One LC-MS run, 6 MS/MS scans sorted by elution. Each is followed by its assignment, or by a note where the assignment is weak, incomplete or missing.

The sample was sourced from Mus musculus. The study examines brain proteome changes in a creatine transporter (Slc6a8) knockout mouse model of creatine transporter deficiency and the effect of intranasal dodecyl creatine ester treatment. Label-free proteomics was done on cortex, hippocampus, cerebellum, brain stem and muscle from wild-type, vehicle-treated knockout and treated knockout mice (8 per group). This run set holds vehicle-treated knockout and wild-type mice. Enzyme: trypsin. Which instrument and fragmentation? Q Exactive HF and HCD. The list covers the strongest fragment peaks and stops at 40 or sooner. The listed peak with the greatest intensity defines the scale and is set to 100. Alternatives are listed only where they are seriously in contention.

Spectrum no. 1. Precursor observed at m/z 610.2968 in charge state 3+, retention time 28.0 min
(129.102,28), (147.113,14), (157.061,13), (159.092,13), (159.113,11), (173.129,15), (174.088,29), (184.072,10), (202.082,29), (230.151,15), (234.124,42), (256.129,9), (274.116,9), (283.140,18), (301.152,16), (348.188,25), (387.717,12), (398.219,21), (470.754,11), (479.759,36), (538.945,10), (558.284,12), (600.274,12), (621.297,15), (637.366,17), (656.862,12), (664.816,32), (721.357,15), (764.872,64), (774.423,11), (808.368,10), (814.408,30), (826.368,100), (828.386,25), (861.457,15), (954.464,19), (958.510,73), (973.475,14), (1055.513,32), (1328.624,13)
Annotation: [(826.368, "y8"), (764.872, "y14++"), (664.816, "y12++"), (1055.513, "y10"), (814.408, "y15++"), (202.082, "b2"), (174.088, "a2"), (129.102, "y1-H2O"), (348.188, "y4"), (954.464, "y9"), (283.140, "b3-H2O"), (301.152, "b3"), (721.357, "y13++"), (621.297, "y11++"), (230.151, "internal-TK"), (147.113, "y1"), (1328.624, "y12"), (159.092, "imm. W"), (600.274, "y6"), (184.072, "b2-H2O")]
Candidate: NSVSLSWTKPEHDGGSK (0.99)
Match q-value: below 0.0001
Order taken from the database: N1-S2, P10-E11, H12-D13, G14-S16

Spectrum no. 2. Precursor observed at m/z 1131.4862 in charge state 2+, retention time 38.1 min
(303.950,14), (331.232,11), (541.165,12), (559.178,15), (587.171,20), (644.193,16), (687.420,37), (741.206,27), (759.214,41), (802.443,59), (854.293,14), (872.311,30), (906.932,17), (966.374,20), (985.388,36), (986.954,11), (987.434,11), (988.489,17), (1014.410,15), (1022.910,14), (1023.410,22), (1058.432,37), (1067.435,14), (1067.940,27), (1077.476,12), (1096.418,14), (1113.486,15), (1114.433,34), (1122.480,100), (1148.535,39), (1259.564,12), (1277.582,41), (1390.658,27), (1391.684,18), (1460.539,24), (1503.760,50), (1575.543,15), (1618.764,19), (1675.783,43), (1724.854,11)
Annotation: [(1122.480, "parent-H2O++"), (802.443, "y7"), (1503.760, "y13"), (1675.783, "y15"), (759.214, "b6"), (1277.582, "y11"), (1148.535, "y10"), (1058.432, "b18++"), (687.420, "y6"), (985.388, "b8"), (1114.433, "b9"), (872.311, "b7"), (1390.658, "y12"), (741.206, "b6-H2O"), (1460.539, "b12"), (1023.410, "b17++ isotope"), (966.374, "b16++"), (587.171, "b4"), (1618.764, "y14"), (988.489, "y9"), (906.932, "y16++"), (644.193, "b5"), (559.178, "a4"), (1014.410, "b17-NH3++"), (1575.543, "b13"), (1022.910, "b17++"), (854.293, "b7-H2O"), (1096.418, "b9-H2O"), (1259.564, "y11-H2O"), (331.232, "y3"), (986.954, "y17++")]
Candidate: EC(+57.02)C(+57.02)HGDLLEC(+57.02)ADDRAELAK (0.99)
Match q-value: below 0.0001
Order taken from the database: E1-C2, A11-D12, R14-E16

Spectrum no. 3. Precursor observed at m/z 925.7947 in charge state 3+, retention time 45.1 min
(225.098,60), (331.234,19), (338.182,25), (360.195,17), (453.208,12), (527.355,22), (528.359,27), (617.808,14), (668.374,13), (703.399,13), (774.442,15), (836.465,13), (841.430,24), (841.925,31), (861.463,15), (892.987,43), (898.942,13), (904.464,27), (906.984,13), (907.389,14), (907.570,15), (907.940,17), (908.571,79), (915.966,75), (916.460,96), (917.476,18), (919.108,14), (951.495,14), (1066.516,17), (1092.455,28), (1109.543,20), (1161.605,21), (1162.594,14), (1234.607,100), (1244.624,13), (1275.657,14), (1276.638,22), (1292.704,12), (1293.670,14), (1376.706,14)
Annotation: [(1234.607, "y11"), (225.098, "b2"), (904.464, "parent-CH4SO+++"), (338.182, "b3"), (1066.516, "y9"), (951.495, "y8"), (617.808, "y11++"), (836.465, "y7"), (453.208, "b4")]
Candidate: SHIDKTLM(+15.99)LNEDKPADDYSAVLQR (0.90)
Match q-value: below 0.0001
Order taken from the database: S1-H2, K5-K13, P14-A15, Y18-R24

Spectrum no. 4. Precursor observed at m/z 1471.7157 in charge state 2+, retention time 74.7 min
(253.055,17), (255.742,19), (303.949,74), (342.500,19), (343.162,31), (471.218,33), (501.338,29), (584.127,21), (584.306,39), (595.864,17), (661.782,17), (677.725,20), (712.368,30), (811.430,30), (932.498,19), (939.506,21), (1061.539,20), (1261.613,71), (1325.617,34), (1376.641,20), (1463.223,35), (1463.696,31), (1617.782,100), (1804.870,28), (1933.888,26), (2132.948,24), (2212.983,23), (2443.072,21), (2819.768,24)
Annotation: [(1617.782, "y14"), (1261.613, "y10"), (584.306, "b5"), (1463.223, "parent-NH3++"), (1325.617, "b12"), (471.218, "b4"), (343.162, "b3"), (712.368, "b6"), (811.430, "b7"), (501.338, "y4"), (939.506, "b8"), (1376.641, "y11"), (1061.539, "y8"), (932.498, "y7")]
Candidate: NDLQLQVQAEADGLADAEERC(+57.02)DQLIK (0.90)
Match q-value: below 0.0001
Order taken from the database: N1-L3, A9-D12, G13-A15, A17-E18, R20-D22, Q23-K26

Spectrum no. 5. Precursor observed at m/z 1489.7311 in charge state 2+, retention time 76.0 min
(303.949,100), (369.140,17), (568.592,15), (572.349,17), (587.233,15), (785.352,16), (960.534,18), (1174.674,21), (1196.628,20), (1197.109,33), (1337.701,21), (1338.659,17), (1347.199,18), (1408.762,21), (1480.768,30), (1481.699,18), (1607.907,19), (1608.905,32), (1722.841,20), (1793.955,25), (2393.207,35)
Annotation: [(1608.905, "y15 isotope"), (1793.955, "y17"), (1174.674, "y11"), (1408.762, "y13"), (1196.628, "y23++"), (1607.907, "y15"), (960.534, "y9"), (369.140, "b3-H2O"), (587.233, "b5")]
Candidate: EEQAEPDGTEVADKAAYLTSLNSADLLK (0.60)

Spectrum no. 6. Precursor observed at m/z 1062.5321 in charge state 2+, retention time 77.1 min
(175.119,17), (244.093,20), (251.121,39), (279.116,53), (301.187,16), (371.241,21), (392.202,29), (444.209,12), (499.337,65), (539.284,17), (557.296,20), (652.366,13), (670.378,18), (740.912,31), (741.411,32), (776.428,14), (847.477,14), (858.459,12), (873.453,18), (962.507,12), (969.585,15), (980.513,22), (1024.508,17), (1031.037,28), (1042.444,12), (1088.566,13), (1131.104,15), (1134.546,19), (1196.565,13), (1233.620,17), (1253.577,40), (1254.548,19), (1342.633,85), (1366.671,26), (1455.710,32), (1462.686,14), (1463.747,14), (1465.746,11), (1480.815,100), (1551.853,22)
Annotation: [(1253.577, "y13"), (1366.671, "y14"), (175.119, "y1"), (1024.508, "y10"), (1196.565, "y12"), (1465.746, "y15")]
Candidate: GITNLC(+57.02)VIGGDGSLTGADTFR (0.85)
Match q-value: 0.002
Order taken from the database: G1-C6, G10-D11, G12-F20